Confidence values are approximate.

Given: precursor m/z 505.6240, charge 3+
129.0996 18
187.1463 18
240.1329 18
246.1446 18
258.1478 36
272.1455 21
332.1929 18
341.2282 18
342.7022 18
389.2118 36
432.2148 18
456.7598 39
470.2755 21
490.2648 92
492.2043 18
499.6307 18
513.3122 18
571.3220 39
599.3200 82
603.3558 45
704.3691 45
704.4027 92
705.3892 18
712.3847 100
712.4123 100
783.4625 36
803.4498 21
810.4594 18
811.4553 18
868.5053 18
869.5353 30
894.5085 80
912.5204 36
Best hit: ALREELVTLTGGQK
Confidence: firm
Calculated mass: 1513.8464 Da
Mass error: +2.5 ppm
Protein match: Oxygen-insensitive NADPH nitroreductase (nfsA, P17117)
Observed mass: 1513.850 Da
Residues whose order the peaks leave open: A1-R3, G12-K14
Assignments: y2-NH3 258.1478; y3 332.1929; b3 341.2282; y4 389.2118; b8++ 456.7598; b4 470.2755; y5 490.2648; prec-H2O+++ 499.6307; b9++ 513.3122; a5 571.3220; b5 599.3200; y6 603.3558; y7 704.4027; b6 712.4123; y8 803.4498; b7 811.4553; b8-H2O 894.5085; b8 912.5204

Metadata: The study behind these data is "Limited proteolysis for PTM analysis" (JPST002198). Purified protein subjected to limited proteolysis with trypsin; peptides analysed by LC-MS/MS on a TripleTOF 5600. The digesting enzyme was trypsin. The measurements were made on TripleTOF 5600.